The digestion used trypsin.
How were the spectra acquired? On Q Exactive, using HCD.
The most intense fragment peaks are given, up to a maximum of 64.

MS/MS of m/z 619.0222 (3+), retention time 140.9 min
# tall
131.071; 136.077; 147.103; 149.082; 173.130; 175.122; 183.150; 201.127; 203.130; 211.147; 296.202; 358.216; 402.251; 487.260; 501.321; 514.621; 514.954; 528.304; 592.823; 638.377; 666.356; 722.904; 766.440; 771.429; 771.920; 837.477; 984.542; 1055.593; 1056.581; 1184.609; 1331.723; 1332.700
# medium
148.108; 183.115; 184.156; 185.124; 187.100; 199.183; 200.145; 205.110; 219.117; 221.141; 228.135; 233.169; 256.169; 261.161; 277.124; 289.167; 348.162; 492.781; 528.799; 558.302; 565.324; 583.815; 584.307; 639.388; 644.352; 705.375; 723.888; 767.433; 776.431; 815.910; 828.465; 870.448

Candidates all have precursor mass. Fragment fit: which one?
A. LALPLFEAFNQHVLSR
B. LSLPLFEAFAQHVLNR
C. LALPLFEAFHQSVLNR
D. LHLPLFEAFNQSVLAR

Answer: B (LSLPLFEAFAQHVLNR). Matched b and y fragment ions: 1 for A, 15 for B, 4 for C and 1 for D.

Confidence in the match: 99%
What each peak is: 173.130 = a2, 175.122 = y1, 183.115 = b2-H2O, 201.127 = b2, 289.167 = y2, 296.202 = b3-H2O, 348.162 = FEA internal, 358.216 = PLF internal, 402.251 = y3, 487.260 = PLFE internal, 492.781 = y8++, 501.321 = y4, 514.621 = y13+++, 514.954 = y13+++ 13C, 528.304 = y9++, 558.302 = PLFEA internal, 583.815 = y10-H2O++, 584.307 = y10-NH3++, 592.823 = y10++, 638.377 = y5, 666.356 = y11++, 705.375 = PLFEAF internal, 722.904 = y12++, 766.440 = y6, 771.429 = y13++, 837.477 = y7, 984.542 = y8, 1055.593 = y9, 1184.609 = y10, 1331.723 = y11